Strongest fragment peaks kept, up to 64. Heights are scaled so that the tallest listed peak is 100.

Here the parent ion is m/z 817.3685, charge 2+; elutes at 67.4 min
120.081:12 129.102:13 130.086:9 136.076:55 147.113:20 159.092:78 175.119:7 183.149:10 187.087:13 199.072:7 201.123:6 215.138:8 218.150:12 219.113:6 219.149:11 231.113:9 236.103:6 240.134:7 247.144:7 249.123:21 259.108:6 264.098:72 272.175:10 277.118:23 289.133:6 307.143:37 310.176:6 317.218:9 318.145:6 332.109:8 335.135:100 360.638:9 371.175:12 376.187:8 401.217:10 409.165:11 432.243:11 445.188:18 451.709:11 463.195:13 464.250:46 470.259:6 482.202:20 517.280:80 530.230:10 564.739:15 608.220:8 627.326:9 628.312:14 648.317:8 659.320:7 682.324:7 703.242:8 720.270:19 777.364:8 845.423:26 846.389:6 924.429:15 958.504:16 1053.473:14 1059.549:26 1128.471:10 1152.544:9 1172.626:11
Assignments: 120.08: Imm-F, 129.10: y1-H2O, 130.09: y1-NH3, 136.08: Imm-Y, 147.11: y1, 201.12: y2-NH3, 218.15: y2, 236.10: a2, 264.10: b2, 307.14: a3, 317.22: y3, 332.11: internal SED, 335.14: b3, 376.19: internal FVE, 432.24: y4, 482.20: b4, 648.32: y6, 777.36: y7, 924.43: y8, 1053.47: y9, 1152.54: y10
Leading candidate: [+43.0058]-GYAFVEFESEDVAK, 90%
Modifications: carbamylation on the N-terminus
Precursor error: -5.1 ppm
Matched intensity: 41%
Bond coverage: 11 of 13
Protein match: MKI67 FHA domain-interacting nucleolar phosphoprotein (NIFK, Q9BYG3)
Protein positions: 87-100
Protein's organism: Homo sapiens
Precursor neutral mass: 1632.722 Da
Order taken from the database: G1-Y2, S9-E10
Apparently also in the isolation window: EFWLTLAEQPIC[+57.0215]K [z=2] - 277.12: b2, 463.20: b3, 517.28: y4, 845.42: y7, 958.50: y8, 1059.55: y9, 1172.63: y10

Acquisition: Derived from Homo sapiens. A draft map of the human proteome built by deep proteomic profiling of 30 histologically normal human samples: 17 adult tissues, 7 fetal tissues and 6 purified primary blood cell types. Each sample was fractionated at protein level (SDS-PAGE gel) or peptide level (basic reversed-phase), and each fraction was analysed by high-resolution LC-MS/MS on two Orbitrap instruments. Sample conditions: clinical group: histologically normal; time: adult; material: CD4+ T cells; extract: basic reversed-phase peptide fractionation; method: basic reversed-phase fractionation, LTQ Orbitrap Elite; fraction: 15. The peptides come from proteins digested with trypsin. The fragments were produced by HCD.